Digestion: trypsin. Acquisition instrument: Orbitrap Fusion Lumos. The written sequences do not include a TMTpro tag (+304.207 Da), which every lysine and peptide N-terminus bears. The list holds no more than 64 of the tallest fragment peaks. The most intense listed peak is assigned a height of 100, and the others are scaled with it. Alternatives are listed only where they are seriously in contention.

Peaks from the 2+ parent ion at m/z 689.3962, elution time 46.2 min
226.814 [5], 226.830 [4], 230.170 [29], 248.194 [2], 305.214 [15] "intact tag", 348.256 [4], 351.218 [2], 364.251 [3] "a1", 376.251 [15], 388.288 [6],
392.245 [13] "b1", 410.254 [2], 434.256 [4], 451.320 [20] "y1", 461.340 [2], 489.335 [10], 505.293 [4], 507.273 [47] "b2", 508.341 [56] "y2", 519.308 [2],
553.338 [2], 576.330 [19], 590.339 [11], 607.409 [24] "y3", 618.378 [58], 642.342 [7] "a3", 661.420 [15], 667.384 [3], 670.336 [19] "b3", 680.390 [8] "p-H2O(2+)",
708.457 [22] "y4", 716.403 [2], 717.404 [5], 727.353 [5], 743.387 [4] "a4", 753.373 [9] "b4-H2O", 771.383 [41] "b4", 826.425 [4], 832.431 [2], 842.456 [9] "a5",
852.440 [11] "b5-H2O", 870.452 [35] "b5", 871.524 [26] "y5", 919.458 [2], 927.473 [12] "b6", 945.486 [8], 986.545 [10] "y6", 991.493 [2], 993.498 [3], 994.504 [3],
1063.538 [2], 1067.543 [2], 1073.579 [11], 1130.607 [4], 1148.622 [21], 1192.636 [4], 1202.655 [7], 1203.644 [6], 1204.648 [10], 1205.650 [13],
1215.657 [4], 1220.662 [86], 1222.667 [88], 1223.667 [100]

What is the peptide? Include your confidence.
1) SN(deam)YTVGK | high

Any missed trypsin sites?
None were missed.

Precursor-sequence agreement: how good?
Calculated m/z: 689.3971; error: -1.3 ppm.

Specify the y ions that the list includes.
y1, y2, y3, y4, y5 and y6.